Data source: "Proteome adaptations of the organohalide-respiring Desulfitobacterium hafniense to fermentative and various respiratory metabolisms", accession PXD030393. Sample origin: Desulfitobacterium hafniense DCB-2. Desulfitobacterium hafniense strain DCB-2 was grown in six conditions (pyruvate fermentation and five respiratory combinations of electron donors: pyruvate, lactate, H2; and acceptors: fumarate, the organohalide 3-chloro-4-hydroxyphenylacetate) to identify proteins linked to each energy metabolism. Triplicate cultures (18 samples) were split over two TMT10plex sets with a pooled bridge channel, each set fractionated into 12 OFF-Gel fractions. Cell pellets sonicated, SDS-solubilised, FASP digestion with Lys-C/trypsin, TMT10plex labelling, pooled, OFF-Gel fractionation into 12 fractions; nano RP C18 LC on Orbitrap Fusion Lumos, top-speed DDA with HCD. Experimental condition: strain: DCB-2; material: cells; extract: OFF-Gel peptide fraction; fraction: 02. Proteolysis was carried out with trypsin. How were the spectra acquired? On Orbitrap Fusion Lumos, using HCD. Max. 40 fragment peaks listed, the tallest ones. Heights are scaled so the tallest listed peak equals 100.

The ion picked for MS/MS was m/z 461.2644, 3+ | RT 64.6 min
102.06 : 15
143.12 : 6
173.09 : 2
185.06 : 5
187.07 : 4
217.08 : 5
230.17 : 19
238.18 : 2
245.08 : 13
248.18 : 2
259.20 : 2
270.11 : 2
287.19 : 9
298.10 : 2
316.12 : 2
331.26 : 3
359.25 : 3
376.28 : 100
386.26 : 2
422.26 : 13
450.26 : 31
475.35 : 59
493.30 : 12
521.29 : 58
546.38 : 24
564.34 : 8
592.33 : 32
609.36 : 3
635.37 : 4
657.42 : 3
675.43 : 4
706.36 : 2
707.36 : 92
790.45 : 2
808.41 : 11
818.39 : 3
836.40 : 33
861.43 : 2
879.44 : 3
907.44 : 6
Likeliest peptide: [TMT6plex]-GYAADEAVK[TMT6plex] (confidence 0.99)
PTMs: a TMT 6/10/11-plex tag on the N-terminus and a TMT 6/10/11-plex tag on K9 | Calculated mass: 1380.7655 Da | Intensity explained: 95% | Cleavages seen: 8 of 8 | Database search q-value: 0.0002 | Organism: Desulfitobacterium hafniense | Measured neutral mass: 1380.771 Da
Ions assigned: {"y1+": 376.28, "b5+": 707.36, "y2+": 475.35, "b3+": 521.29, "b6+": 836.40, "b4+": 592.33, "b2+": 450.26, "y3+": 546.38, "whole tag": 230.17, "immonium E": 102.06, "internal DE": 245.08, "a2+": 422.26, "a3+": 493.30, "a6+": 808.41, "b1+": 287.19, "a4+": 564.34, "b7+": 907.44, "internal DE-CO": 217.08, "internal AD": 187.07, "y4+": 675.43, "y1-NH3+": 359.25, "y4-H2O+": 657.42, "a7+": 879.44, "b6-H2O+": 818.39, "internal ADE": 316.12, "y5+": 790.45, "internal ADE-H2O": 298.10, "a1+": 259.20, "y2++": 238.18}